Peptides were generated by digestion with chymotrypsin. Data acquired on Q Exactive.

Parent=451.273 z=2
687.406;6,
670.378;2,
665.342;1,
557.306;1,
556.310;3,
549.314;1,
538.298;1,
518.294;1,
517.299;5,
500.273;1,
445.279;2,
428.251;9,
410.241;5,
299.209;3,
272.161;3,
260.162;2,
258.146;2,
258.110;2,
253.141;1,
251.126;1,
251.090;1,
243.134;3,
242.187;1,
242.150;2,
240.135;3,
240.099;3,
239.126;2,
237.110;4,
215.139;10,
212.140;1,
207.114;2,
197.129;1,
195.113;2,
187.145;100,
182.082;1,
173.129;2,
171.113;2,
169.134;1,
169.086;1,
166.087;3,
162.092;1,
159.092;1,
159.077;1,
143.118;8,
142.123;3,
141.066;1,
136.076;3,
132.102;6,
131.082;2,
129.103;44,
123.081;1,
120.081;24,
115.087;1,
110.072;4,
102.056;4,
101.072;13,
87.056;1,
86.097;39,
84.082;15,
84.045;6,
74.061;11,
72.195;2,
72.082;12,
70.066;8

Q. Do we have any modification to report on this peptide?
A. None to report.

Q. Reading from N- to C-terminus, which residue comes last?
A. Leucine or isoleucine, written L/I.

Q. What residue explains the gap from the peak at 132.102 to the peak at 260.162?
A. Subtraction gives 128.060, which matches the residue mass of glutamine (Q) (128.059).

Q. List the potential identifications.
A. TLGLKEQL 0.99

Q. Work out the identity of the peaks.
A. a1 (74.06), immonium E-H2O (84.05), immonium K-NH3 (84.08), immonium L/I (86.10), immonium Q (101.07), immonium E (102.06), y1 (132.10), internal LG-CO (143.12), internal LG (171.11), a2 (187.15), b2-H2O (197.13), b2 (215.14), internal EQ-H2O (240.10), internal KE-H2O (240.14), y2-H2O (242.15), internal LK (242.19), y2-NH3 (243.13), internal EQ (258.11), internal KE (258.15), y2 (260.16), b3 (272.16), internal GLK (299.21), internal GLKE (428.25), y4-NH3 (500.27), y4 (517.30), y6-NH3 (670.38), y6 (687.41)

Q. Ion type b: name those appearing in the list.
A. b2 and b3.